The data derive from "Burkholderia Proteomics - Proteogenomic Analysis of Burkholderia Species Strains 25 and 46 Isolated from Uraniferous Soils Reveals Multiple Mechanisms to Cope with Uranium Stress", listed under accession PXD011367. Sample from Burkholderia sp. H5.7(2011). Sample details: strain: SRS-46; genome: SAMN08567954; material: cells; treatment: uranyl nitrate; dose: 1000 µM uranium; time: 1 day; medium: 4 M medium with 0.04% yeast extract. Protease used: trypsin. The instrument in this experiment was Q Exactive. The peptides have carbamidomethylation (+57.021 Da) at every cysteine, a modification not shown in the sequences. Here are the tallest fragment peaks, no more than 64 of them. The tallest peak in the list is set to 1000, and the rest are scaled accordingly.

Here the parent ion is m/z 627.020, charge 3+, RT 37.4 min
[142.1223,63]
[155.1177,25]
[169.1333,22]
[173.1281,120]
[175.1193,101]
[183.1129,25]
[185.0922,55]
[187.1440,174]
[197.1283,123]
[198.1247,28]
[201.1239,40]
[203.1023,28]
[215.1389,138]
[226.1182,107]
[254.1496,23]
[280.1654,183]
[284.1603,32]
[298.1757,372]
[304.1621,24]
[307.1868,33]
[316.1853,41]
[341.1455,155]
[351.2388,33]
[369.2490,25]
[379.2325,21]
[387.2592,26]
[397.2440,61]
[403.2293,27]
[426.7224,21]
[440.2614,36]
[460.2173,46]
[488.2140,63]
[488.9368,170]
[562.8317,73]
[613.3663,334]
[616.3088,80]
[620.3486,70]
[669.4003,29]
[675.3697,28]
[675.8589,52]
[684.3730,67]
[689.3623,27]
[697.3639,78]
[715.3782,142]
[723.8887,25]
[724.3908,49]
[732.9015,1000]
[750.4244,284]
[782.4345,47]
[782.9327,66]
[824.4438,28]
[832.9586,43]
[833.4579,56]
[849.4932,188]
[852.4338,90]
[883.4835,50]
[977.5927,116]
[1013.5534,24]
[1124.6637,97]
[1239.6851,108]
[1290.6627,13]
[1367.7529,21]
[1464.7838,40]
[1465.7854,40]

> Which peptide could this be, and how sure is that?
ITTVPENFKVHPLVER
Confidence: very strong, 99%

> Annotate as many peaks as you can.
173.1281 -> internal TV-CO, 175.1193 -> y1, 183.1129 -> internal TV-H2O, 185.0922 -> internal TT-H2O, 187.1440 -> a2, 197.1283 -> b2-H2O, 201.1239 -> internal TV, 203.1023 -> internal TT, 215.1389 -> b2, 298.1757 -> b3-H2O, 304.1621 -> y2, 307.1868 -> y5 2+, 316.1853 -> b3, 341.1455 -> internal PEN, 397.2440 -> b4-H2O, 403.2293 -> y3, 488.2140 -> internal PENF, 562.8317 -> y9 2+, 613.3663 -> y5, 616.3088 -> internal PENFK, 675.3697 -> y11-H2O 2+, 675.8589 -> y11-NH3 2+, 684.3730 -> y11 2+, 715.3782 -> internal PENFKV, 723.8887 -> y12-H2O 2+, 724.3908 -> y12-NH3 2+, 732.9015 -> y12 2+, 750.4244 -> y6, 782.4345 -> y13 2+, 782.9327 -> y13 2+ 13C, 824.4438 -> y14-NH3 2+, 832.9586 -> y14 2+, 833.4579 -> y14 2+ 13C, 849.4932 -> y7, 883.4835 -> y15 2+, 977.5927 -> y8, 1124.6637 -> y9, 1367.7529 -> y11, 1464.7838 -> y12, 1465.7854 -> y12 13C

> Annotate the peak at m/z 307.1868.
mz=307.1868; ion=y5 2+; description=the last 5 residues (PLVER), charge 2+

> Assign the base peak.
The identity of the m/z 732.9015 peak is y12 2+: the last 12 residues (PENFKVHPLVER), charge 2+.